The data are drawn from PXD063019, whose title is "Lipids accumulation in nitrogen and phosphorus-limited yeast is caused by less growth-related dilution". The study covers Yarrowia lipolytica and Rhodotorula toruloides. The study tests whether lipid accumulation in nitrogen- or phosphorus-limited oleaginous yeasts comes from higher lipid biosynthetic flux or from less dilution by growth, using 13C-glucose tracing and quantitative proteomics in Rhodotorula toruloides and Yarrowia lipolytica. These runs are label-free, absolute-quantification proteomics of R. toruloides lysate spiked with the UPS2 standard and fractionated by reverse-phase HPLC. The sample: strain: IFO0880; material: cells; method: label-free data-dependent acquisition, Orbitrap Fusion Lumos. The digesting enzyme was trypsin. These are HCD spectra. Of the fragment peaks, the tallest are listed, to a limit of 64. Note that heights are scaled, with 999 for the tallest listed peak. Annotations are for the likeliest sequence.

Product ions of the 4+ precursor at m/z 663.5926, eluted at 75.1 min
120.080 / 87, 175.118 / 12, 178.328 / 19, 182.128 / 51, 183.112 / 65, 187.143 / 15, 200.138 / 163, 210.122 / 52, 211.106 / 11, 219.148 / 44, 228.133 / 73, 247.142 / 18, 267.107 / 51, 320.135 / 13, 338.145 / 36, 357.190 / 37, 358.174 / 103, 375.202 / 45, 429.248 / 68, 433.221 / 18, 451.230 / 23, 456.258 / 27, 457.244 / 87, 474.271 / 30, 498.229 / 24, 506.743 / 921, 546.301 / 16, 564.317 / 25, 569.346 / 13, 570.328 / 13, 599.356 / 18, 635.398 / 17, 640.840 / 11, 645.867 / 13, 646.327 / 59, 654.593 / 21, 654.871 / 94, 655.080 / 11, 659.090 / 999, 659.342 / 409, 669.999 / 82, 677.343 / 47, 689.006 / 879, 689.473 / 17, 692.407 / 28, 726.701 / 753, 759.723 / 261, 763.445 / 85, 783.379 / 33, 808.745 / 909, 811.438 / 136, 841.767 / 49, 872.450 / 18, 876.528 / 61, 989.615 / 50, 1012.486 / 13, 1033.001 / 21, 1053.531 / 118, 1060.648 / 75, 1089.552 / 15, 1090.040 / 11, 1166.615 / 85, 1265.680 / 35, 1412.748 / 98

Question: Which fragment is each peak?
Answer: 659.09 prec-H2O++++ | 506.74 y8++ | 808.75 y21+++ | 689.01 y18+++ | 726.70 y19+++ | 659.34 prec-NH3++++ | 759.72 y20+++ | 200.14 a2 | 811.44 b15-H2O++ | 358.17 b3-NH3 | 120.08 imm F | 457.24 b4-NH3 | 1166.62 b11-NH3 | 670.00 y17+++ | 228.13 b2 | 646.33 y16+++ | 210.12 b2-H2O | 841.77 y22+++ | 677.34 y11++ | 375.20 b3 | 219.15 internal-VF-CO | 357.19 b3-H2O | 783.38 y13++ | 474.27 b4 | 456.26 b4-H2O | 498.23 y8-NH3++ | 1033.00 y18++ | 247.14 internal-VF | 1089.55 y19++ | 570.33 b5-NH3 | 1012.49 y8 | 569.35 b5-H2O | 175.12 y1 | 640.84 b12-H2O++ | 211.11 b2-NH3

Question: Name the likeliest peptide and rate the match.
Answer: QVFVIGATNRPDILDPAMC(+125.05)RPGR
Estimated probability: 0.99

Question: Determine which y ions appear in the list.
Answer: y1, y8, y11, y13, y16, y17, y18, y19, y20, y21 and y22.

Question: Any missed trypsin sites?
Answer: The peptide contains none.

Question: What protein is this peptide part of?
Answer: Ribosome biogenesis ATPase (Rt10032_c07g3361, A0A511KIS5, Rhodotorula toruloides), residues 619 to 641; the same sequence is also encoded elsewhere (other genes: 2).

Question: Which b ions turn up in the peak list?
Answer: b2, b3 and b4.